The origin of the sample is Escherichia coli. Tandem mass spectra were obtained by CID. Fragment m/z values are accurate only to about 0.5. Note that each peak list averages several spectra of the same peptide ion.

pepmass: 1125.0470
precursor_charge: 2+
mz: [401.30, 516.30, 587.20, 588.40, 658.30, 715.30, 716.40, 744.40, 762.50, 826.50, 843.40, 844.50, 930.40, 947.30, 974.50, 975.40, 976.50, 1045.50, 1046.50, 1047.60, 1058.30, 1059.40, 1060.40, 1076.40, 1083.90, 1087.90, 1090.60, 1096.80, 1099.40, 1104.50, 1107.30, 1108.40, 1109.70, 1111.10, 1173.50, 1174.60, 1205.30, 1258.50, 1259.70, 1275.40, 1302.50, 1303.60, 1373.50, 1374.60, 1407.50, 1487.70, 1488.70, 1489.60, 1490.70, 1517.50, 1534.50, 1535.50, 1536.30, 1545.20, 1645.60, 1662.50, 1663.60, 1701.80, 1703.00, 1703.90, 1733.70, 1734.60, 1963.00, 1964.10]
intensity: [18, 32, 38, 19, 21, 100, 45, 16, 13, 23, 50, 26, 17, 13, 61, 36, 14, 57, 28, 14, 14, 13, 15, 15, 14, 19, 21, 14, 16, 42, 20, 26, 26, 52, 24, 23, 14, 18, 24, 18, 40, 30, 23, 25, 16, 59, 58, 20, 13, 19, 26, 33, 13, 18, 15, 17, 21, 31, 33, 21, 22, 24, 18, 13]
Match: GDDFITLNAEQAMQGAADILR (secure, 99%)
Formula: C95H153N27O34S
Intensity explained: 61%
Cleavages seen: 14 of 20
Source protein: NADH-quinone oxidoreductase subunit G (nuoG, P33602)
Taxon: Escherichia coli
Stretches of unproven order: D2-I5, T6-L7, I19-R21
Assigned peaks:
ion	m/z
y(3)	401.30
y(4)	516.30
y(5)	587.20
y(6)	658.30
y(7)	715.30
y(7) M+1	716.40
y(14)++ or b(7)-H2O	744.40
y(8)	843.40
y(8) M+1	844.50
b(9)-NH3	930.40
b(9)	947.30
y(9)	974.50
y(9) M+1	975.40
y(10)	1045.50
y(10) M+1	1046.50
b(10)	1076.40
y(20)++	1096.80
y(11)	1173.50
b(12)-NH3	1258.50
b(12)	1275.40
y(12)	1302.50
y(12) M+1	1303.60
y(13)	1373.50
y(14)	1487.70
y(14) M+1	1488.70
b(14)-NH3	1517.50
b(14)	1534.50
b(16)-NH3	1645.60
y(16)	1701.80
y(16) M+1	1703.00
b(17)	1733.70
b(17) M+1	1734.60